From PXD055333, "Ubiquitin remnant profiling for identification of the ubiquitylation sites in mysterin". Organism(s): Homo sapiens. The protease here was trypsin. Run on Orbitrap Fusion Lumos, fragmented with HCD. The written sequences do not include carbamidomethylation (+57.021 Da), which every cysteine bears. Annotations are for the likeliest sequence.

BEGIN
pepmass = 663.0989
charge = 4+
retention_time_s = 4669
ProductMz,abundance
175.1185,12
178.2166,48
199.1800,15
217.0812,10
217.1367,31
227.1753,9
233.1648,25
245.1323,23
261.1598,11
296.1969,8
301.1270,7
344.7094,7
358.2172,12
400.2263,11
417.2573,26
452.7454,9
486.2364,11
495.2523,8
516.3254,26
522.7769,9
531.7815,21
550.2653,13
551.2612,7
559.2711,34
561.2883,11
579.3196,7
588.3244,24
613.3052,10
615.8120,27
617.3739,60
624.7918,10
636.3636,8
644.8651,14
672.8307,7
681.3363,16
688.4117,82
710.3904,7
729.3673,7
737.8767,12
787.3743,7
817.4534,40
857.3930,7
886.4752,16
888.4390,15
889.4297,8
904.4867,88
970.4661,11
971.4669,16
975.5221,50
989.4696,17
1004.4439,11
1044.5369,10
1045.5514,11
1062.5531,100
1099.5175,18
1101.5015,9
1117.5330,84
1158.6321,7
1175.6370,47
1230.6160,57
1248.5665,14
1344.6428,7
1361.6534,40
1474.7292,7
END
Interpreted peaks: 175.1185 is y1 +R, 417.2573 is y2 +K(+114.04), 516.3254 is y3 +V, 617.3739 is y4 +T, 688.4117 is y5 +A, 344.7094 is y5^2, 817.4534 is y6 +E, 904.4867 is y7 +S, 452.7454 is y7^2, 975.5221 is y8 +A, 1062.5531 is y9 +S, 531.7815 is y9^2, 1175.6370 is y10 +L, 588.3244 is y10^2, 644.8651 is y11^2 +I, 710.3904 is y12^2 +M, 261.1598 is b2 +IF, 561.2883 is b4 +YH, 787.3743 is b6 +PE, 989.4696 is b8 +TT, 1117.5330 is b9 +Q, 559.2711 is b9^2, 1230.6160 is b10 +L, 615.8120 is b10^2, 1361.6534 is b11 +M, 681.3363 is b11^2, 1474.7292 is b12 +I, 737.8767 is b12^2, 400.2263 is y2-NH3, 886.4752 is y7-H2O, 1044.5369 is y9-H2O, 522.7769 is y9-H2O^2, 579.3196 is y10-H2O^2, 971.4669 is b8-H2O, 486.2364 is b8-H2O^2, 1099.5175 is b9-H2O, 550.2653 is b9-H2O^2, 1344.6428 is b11-NH3, 729.3673 is b12-NH3^2, 233.1648 is a2, 199.1800 is internal IL-CO, 217.0812 is internal SE, 217.1367 is internal LM-CO, 227.1753 is internal IL, 245.1323 is internal LM, 358.2172 is internal LMI
What it could be: {"IFYHPETTQLMILSASEATVK(+114.04)R": "99%"}
PTMs: a diglycine remnant of ubiquitin on K21
Bonds covered: 17 of 21
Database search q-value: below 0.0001
Stretches of unproven order: I1-F2, Y3-H4, P5-E6